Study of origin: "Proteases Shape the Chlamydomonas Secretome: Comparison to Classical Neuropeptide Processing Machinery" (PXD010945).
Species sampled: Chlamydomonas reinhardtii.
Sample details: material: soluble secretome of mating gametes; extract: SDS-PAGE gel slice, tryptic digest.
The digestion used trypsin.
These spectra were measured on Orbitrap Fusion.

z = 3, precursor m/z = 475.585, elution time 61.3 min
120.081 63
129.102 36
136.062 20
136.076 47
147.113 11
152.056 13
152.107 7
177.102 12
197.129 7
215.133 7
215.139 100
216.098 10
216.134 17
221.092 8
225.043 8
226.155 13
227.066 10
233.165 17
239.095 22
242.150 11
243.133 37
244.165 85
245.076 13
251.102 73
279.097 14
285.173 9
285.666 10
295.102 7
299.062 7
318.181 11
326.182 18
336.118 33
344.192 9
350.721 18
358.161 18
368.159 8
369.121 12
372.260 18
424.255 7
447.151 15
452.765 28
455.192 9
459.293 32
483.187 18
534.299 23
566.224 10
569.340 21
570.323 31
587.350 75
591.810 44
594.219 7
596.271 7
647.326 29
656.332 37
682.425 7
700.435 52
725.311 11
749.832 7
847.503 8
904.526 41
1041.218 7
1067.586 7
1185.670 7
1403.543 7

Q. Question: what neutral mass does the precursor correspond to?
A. In daltons, 1423.733, from (m/z − 1.00728) × 3.

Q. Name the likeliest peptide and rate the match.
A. LEDYGFIQSKPK (confidence 0.99)

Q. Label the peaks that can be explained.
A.
- 147.113: y1
- 244.165: y2
- 372.260: y3
- 459.293: y4
- 587.350: y5
- 700.435: y6
- 350.721: y6++
- 847.503: y7
- 424.255: y7++
- 904.526: y8
- 452.765: y8++
- 1067.586: y9
- 534.299: y9++
- 591.810: y10++
- 656.332: y11++
- 243.133: b2
- 358.161: b3
- 725.311: b6
- 129.102: y1-H2O
- 226.155: y2-H2O
- 569.340: y5-H2O
- 570.323: y5-NH3
- 285.173: y5-H2O++
- 285.666: y5-NH3++
- 682.425: y6-H2O
- 647.326: y11-H2O++
- 215.139: a2
- 216.098: internal-QS
- 216.134: internal-SK
- 221.092: internal-YG
- 227.066: internal-ED-H2O
- 242.150: internal-IQ
- 245.076: internal-ED
- 251.102: internal-DY-CO
- 279.097: internal-DY
- 318.181: internal-GFI
- 326.182: internal-QSK-H2O
- 336.118: internal-DYG
- 344.192: internal-QSK
- 368.159: internal-YGF
- 483.187: internal-DYGF
- 120.081: immonium F
- 136.076: immonium Y